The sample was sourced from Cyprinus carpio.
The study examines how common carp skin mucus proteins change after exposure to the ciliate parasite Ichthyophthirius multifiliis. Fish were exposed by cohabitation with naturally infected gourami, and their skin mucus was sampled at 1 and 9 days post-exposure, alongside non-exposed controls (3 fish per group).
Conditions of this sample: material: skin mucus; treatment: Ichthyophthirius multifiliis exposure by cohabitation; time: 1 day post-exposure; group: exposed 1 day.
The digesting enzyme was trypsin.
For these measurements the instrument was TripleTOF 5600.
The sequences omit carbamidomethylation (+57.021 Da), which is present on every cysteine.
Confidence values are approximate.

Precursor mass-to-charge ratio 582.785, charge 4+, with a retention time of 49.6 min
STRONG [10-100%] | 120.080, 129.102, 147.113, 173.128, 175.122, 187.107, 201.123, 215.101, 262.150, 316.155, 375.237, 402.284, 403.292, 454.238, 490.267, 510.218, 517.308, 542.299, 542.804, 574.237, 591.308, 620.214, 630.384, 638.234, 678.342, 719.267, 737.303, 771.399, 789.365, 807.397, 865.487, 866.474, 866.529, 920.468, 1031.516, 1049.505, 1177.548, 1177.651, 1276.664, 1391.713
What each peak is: 175.122 is y1 +R | 262.150 is y2 +S | 375.237 is y3 +L | 490.267 is y4 +D | 591.308 is y5 +T | 678.342 is y6 +S | 807.397 is y7 +E | 920.468 is y8 +I | 1049.505 is y9 +E | 1276.664 is y11 +VK | 1391.713 is y12 +D | 638.234 is b6 | 737.303 is b7 +V | 789.365 is y7-H2O | 1031.516 is y9-H2O | 620.214 is b6-H2O | 173.128 is int TV-CO | 201.123 is int TV | 316.155 is int TVD
Matches: {"GQM(+15.99)M(+15.99)GTVTVDVKEIESTDLSR": 0.99}
Molecular formula: C94H162N26O38S2; Intensity explained: 62%; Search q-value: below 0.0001